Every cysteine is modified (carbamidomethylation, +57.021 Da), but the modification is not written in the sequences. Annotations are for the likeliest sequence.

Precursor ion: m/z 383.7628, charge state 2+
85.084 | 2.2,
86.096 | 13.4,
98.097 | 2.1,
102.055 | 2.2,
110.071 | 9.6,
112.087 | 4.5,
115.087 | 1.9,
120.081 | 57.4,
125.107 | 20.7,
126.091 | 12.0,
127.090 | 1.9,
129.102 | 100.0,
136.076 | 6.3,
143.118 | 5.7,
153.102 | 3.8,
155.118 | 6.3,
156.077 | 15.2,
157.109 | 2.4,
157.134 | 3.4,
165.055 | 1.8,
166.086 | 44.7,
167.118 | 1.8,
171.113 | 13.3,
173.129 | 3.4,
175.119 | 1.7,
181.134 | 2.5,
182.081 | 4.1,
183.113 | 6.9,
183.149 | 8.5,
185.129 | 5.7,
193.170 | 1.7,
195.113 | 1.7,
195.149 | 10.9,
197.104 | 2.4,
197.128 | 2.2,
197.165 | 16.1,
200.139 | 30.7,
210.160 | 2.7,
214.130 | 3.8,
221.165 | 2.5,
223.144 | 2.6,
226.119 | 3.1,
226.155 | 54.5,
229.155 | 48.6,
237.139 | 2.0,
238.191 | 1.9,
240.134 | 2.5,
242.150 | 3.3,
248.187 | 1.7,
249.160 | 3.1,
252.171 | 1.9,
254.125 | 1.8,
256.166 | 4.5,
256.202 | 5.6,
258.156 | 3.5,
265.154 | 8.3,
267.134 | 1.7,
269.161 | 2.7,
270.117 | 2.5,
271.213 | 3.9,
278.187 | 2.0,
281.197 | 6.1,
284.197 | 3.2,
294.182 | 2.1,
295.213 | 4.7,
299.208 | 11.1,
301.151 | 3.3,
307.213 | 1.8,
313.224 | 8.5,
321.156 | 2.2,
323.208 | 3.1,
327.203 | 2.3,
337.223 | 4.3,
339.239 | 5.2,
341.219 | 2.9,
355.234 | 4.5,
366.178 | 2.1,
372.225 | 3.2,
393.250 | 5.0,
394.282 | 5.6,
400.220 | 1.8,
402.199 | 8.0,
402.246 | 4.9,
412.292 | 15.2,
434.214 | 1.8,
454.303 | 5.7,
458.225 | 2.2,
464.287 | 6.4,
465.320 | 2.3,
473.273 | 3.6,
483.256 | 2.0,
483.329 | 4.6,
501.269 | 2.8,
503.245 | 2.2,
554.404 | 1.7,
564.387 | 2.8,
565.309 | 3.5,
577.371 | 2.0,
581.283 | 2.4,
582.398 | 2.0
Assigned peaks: none made
Best hit: not identified

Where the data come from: The specimen is from Caenorhabditis elegans. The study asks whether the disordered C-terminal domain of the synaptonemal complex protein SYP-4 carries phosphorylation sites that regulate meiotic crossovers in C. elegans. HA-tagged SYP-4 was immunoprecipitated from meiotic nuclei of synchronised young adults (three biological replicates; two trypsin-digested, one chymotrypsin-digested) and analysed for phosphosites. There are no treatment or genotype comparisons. Experimental condition: strain: syp-4::ha(ie29); gfp::cosa-1(meIs8); genotype: HA-tagged SYP-4, GFP-tagged COSA-1; material: meiotic nuclei from germline; time: young adult (48 hours after L1); medium: peptone-enriched nematode growth medium with E. coli OP50; treatment: bait: anti-HA antibody (SYP-4::HA); extract: anti-HA immunoprecipitation, in-gel digestion. The digest was prepared with chymotrypsin.